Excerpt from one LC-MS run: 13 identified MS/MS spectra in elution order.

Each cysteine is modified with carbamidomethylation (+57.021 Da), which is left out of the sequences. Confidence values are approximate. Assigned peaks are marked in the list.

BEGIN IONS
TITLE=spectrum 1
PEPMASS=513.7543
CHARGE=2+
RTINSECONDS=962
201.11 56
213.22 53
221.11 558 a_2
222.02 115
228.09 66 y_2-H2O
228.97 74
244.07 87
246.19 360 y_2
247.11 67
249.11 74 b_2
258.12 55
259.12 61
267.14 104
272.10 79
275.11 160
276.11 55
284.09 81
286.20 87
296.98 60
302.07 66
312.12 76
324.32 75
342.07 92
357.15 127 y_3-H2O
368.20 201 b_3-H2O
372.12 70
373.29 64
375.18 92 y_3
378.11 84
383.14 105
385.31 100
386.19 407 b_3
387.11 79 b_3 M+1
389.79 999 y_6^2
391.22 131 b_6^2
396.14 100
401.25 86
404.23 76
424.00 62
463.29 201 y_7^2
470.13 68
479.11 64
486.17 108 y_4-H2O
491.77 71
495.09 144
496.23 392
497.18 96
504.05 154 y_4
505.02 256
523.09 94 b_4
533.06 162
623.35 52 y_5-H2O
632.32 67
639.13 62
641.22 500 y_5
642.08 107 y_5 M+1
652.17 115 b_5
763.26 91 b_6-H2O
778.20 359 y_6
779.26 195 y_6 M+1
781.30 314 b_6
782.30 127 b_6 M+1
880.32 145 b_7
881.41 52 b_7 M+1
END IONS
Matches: {"TFHHEEVK": "very strong, 99%"}
Share of listed intensity explained: 61%
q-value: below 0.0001
Protein's organism: Bacillus subtilis

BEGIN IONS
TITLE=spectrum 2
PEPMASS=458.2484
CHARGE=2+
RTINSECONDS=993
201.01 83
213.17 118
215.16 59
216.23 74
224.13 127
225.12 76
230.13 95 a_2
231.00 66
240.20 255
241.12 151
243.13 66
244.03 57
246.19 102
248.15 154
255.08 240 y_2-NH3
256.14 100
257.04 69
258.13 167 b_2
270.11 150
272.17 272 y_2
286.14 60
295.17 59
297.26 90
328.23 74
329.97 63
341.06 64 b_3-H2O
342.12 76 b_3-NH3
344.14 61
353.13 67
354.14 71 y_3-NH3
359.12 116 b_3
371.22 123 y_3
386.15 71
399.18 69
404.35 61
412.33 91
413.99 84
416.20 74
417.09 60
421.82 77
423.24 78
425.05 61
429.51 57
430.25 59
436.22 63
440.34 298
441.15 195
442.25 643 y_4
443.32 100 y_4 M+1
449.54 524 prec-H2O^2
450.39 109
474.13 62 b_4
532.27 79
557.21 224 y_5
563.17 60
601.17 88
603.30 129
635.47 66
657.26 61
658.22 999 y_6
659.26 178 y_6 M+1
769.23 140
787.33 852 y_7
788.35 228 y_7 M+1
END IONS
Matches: {"KETDAVPR": "very strong, 99%"}
Share of listed intensity explained: 54%
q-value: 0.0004
Protein's organism: Bacillus subtilis

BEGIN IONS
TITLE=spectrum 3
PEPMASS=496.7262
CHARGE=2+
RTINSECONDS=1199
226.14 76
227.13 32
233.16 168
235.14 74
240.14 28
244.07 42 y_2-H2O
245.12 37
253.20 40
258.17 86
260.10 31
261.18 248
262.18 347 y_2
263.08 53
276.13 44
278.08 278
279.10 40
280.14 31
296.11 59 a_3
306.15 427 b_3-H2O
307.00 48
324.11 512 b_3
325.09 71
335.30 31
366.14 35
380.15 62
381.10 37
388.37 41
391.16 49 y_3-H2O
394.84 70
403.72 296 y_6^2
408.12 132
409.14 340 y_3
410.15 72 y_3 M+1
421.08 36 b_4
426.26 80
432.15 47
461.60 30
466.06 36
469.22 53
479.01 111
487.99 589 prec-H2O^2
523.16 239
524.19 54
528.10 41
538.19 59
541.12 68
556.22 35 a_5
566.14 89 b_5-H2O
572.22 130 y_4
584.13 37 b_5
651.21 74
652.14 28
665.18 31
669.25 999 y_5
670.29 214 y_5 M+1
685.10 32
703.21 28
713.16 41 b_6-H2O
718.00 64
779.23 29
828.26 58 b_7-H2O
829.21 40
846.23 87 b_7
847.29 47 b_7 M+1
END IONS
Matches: {"EGHPYFDK": "very strong, 99%"}
Share of listed intensity explained: 61%
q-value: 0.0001
Protein's organism: Bacillus subtilis

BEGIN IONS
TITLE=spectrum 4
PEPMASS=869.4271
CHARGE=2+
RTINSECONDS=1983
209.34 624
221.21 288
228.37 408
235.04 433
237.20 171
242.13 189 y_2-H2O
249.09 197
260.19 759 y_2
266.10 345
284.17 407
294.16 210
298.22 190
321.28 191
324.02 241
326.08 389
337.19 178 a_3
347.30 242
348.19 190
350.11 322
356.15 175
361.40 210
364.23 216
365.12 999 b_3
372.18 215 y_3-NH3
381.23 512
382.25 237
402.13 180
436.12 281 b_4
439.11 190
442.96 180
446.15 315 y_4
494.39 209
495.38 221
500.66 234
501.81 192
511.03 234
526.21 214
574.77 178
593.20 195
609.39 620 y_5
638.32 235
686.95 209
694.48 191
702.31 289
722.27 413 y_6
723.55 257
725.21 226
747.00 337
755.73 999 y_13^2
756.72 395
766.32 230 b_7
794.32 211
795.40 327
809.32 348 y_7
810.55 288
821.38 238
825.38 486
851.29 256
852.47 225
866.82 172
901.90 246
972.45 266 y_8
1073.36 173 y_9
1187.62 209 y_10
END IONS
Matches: {"VQHADNTYSIYGELK": "very strong, 99%"}
Share of listed intensity explained: 32%
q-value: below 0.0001
Protein's organism: Bacillus subtilis

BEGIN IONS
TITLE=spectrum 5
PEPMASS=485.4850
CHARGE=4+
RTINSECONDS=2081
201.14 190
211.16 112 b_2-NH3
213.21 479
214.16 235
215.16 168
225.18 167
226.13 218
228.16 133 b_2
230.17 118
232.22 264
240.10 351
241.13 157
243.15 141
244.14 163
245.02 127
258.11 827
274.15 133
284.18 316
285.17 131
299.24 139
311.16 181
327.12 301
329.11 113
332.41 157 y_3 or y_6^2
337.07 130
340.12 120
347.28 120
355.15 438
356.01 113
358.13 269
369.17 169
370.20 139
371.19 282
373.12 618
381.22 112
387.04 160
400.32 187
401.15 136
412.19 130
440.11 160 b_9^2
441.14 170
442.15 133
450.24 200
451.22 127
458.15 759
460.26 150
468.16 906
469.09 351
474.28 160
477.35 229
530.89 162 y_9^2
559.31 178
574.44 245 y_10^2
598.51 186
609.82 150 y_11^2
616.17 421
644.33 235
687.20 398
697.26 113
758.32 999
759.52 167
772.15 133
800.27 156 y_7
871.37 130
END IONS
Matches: {"LNSSGFDASLFHDTDGKK": "strong, 90%"}
Share of listed intensity explained: 8%
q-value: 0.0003
Protein's organism: Bacillus subtilis

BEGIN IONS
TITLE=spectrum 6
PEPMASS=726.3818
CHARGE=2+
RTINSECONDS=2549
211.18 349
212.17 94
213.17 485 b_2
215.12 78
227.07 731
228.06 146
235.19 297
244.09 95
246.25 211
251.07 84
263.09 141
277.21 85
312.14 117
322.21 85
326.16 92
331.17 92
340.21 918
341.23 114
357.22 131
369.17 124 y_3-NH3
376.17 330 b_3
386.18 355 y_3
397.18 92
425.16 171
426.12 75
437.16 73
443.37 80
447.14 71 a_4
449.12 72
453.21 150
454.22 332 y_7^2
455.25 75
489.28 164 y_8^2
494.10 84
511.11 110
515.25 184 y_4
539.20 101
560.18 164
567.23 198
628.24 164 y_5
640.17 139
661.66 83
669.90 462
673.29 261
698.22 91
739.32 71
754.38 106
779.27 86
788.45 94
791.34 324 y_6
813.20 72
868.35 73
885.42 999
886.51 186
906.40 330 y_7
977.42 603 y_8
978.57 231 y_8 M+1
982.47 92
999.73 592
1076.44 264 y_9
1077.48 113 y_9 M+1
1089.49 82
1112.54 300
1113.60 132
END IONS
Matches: {"VIYVADYIEPNR": "very strong, 99%"}
Share of listed intensity explained: 31%
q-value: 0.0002
Protein's organism: Bacillus subtilis

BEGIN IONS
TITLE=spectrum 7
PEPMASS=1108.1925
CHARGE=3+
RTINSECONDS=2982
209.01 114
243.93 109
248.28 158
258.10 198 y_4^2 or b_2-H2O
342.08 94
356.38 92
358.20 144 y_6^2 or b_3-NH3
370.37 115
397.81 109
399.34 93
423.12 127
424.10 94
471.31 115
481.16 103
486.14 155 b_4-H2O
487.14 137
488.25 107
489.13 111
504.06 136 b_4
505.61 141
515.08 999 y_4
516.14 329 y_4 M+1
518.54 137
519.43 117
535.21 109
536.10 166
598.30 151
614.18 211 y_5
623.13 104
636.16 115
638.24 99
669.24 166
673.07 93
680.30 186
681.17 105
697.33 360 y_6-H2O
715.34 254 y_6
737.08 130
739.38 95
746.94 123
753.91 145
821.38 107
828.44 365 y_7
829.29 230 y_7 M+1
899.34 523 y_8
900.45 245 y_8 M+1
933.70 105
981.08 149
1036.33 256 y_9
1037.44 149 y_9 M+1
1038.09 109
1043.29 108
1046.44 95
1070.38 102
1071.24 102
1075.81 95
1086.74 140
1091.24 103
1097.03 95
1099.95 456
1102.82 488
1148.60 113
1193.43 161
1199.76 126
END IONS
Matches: {"QFVELQHDYNSYFCIVDQHAITVPQDR": "strong, 90%"}
Share of listed intensity explained: 41%
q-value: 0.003
Protein's organism: Bacillus subtilis

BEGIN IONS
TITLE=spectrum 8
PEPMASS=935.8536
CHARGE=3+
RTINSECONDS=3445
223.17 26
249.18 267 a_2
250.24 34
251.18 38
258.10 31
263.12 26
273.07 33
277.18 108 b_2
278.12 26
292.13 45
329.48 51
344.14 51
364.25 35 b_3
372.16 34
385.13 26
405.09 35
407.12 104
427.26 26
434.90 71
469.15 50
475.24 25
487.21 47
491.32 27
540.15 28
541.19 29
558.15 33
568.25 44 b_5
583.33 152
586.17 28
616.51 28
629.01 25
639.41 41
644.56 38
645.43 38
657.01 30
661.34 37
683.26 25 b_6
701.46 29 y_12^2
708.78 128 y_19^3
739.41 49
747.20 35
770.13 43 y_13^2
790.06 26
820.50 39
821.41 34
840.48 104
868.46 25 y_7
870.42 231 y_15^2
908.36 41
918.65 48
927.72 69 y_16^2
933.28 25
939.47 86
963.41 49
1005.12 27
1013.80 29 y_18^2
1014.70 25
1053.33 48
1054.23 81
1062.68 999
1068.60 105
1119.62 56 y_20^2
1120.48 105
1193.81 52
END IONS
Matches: {"LYSGFDPTADSLHIGHLLPILTLRR": "very strong, 99%"}
Share of listed intensity explained: 25%
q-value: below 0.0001
Protein's organism: Bacillus subtilis

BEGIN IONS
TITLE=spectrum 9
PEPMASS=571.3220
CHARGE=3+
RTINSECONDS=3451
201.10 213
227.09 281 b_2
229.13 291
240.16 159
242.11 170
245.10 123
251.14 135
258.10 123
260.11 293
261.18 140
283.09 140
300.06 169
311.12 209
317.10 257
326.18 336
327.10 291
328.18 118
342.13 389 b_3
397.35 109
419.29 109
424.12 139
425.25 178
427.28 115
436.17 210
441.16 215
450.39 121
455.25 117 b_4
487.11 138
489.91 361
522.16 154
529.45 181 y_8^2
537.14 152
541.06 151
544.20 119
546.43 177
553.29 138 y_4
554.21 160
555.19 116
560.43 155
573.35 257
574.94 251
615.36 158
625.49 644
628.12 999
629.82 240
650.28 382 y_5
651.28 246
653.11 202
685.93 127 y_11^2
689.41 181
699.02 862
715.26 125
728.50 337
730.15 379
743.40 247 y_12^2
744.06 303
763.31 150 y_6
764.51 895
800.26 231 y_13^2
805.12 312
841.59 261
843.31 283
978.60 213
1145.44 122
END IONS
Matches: {"LIDLLSFM[Oxidation]LPSYKR": "strong, 90%"}
Share of listed intensity explained: 14%
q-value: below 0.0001
Protein's organism: Bacillus subtilis

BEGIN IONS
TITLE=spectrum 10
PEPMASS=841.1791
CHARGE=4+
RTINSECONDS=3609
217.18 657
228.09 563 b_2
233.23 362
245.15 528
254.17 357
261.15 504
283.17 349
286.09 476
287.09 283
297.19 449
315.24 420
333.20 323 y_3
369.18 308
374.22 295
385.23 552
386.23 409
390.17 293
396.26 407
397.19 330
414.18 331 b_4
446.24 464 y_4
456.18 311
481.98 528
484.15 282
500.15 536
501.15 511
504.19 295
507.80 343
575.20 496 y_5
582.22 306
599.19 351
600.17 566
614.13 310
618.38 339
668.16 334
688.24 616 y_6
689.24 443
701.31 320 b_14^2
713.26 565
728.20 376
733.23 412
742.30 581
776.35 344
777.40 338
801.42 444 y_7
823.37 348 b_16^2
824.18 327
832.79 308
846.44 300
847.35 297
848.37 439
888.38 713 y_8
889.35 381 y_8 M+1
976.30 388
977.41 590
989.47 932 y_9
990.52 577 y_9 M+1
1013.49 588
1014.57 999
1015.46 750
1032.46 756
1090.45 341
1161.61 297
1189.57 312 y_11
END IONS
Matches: {"INSVMDETTAGPGKPFGEGVNASLTSLLELGEK": "strong, 90%"}
Share of listed intensity explained: 24%
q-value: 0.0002
Protein's organism: Bacillus subtilis

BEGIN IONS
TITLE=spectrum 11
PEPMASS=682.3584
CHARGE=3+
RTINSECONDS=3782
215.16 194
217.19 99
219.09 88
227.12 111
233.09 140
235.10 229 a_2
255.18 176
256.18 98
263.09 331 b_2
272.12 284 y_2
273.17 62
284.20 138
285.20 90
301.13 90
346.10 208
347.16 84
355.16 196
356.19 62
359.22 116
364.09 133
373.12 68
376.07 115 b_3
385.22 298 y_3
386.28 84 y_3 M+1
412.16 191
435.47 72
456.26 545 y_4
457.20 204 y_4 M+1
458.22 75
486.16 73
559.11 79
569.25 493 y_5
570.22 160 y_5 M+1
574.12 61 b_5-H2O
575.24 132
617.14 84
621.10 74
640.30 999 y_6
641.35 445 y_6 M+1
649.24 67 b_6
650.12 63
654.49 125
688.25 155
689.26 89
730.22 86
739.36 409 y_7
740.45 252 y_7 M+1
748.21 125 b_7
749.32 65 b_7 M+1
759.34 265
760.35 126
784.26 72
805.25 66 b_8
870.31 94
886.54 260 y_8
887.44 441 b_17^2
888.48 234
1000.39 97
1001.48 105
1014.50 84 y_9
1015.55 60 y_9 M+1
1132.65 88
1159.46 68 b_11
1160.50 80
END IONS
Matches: {"MMISEGVGPEQFVALALPR": "very strong, 99%"}
Share of listed intensity explained: 57%
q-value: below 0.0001
Protein's organism: Bacillus subtilis

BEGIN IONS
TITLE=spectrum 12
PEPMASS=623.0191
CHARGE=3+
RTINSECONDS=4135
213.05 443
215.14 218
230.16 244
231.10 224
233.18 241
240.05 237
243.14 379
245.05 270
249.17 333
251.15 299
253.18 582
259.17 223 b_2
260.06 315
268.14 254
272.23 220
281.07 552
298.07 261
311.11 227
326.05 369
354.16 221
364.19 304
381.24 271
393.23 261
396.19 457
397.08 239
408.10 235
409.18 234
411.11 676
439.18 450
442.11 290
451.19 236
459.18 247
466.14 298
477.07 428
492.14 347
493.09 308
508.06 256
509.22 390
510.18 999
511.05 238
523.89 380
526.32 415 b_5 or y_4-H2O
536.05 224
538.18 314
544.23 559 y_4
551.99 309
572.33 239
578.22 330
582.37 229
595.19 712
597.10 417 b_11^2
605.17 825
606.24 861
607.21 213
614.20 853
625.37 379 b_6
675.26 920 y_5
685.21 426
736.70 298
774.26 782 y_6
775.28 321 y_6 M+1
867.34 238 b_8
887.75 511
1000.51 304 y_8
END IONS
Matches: {"EEVPAVIELLVMQQIR": "very strong, 99%"}
Share of listed intensity explained: 19%
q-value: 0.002
Protein's organism: Bacillus subtilis

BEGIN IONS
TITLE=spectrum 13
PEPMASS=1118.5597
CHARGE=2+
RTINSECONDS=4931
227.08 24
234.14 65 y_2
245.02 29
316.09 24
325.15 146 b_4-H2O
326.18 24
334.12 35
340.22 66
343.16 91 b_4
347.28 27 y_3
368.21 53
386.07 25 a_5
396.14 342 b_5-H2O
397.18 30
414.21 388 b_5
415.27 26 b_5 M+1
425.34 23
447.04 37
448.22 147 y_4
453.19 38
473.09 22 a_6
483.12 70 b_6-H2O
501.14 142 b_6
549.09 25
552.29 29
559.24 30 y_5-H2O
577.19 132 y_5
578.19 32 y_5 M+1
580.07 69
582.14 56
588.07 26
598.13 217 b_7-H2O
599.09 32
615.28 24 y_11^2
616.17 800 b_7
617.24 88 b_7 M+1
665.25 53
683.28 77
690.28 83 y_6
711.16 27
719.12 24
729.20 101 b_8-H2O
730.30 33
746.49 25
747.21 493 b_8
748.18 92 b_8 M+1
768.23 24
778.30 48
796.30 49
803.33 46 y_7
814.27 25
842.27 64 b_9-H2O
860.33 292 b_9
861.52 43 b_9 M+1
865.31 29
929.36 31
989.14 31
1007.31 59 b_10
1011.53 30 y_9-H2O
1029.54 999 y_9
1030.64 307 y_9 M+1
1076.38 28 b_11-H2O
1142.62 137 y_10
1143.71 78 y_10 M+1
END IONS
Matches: {"[Gln->pyro-Glu]-QSGSASDMIFSIPELIETLSK": "very strong, 99%"}
Share of listed intensity explained: 84%
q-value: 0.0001
Protein's organism: Bacillus subtilis

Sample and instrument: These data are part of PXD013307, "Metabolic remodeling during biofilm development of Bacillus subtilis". The material is from Bacillus subtilis subsp. subtilis NCIB 3610 = ATCC 6051 = DSM 10. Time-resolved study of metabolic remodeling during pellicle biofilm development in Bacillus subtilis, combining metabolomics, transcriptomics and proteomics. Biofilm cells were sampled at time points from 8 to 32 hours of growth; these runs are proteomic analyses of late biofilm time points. The sample: strain: NCIB 3610; material: pellicle biofilm cells; time: 28 h. The sample was digested using trypsin. The peptide ions were fragmented by HCD. Expect fragment mass errors of up to 0.5 m/z.